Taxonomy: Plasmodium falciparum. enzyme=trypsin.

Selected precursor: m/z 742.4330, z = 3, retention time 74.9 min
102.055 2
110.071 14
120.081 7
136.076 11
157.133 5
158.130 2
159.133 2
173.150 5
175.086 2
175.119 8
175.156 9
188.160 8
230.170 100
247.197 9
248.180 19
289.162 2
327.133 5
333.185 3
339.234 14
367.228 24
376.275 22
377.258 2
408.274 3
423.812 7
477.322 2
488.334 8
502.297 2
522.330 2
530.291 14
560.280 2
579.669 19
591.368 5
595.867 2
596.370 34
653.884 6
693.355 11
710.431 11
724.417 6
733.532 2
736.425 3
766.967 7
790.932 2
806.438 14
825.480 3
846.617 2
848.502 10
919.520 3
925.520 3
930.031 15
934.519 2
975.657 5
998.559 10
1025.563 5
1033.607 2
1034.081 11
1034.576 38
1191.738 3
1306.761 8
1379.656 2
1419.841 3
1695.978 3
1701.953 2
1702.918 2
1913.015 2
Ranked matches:
1. (tmt)-HYYLLDSEELK(tmt)K(tmt) (prob. 99%)
Formula: C95[13C]12H168N19[15N]3O28; Calculated mass: 2224.2712 Da; Mass error: +2.7 ppm; Bond coverage: 10 of 11; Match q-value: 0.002; Species: Plasmodium falciparum; Residues the ladder does not order: S7-E8
Peak labels:
102.055 2 imm. E
110.071 14 imm. H
120.081 7 n/a
136.076 11 imm. Y
157.133 5 n/a
158.130 2 n/a
159.133 2 n/a
173.150 5 n/a
175.086 2 n/a
175.119 8 n/a
175.156 9 n/a
188.160 8 n/a
230.170 100 intact tag
247.197 9 n/a
248.180 19 n/a
289.162 2 n/a
327.133 5 int. YY
333.185 3 n/a
339.234 14 a1
367.228 24 b1
376.275 22 y1
377.258 2 n/a
408.274 3 n/a
423.812 7 y3²⁺
477.322 2 n/a
488.334 8 y4²⁺
502.297 2 a2
522.330 2 n/a
530.291 14 b2
560.280 2 n/a
579.669 19 n/a
591.368 5 n/a
595.867 2 n/a
596.370 34 y6²⁺
653.884 6 y7²⁺
693.355 11 b3
710.431 11 y8²⁺
724.417 6 n/a
733.532 2 y2
736.425 3 prec-H2O³⁺
766.967 7 y9²⁺
790.932 2 n/a
806.438 14 b4
825.480 3 n/a
846.617 2 y3
848.502 10 y10²⁺
919.520 3 b5
925.520 3 n/a
930.031 15 y11²⁺
934.519 2 n/a
975.657 5 y4
998.559 10 n/a
1025.563 5 n/a
1033.607 2 n/a
1034.081 11 n/a
1034.576 38 n/a
1191.738 3 y6
1306.761 8 y7
1379.656 2 b9
1419.841 3 y8
1695.978 3 y10
1701.953 2 n/a
1702.918 2 n/a
1913.015 2 n/a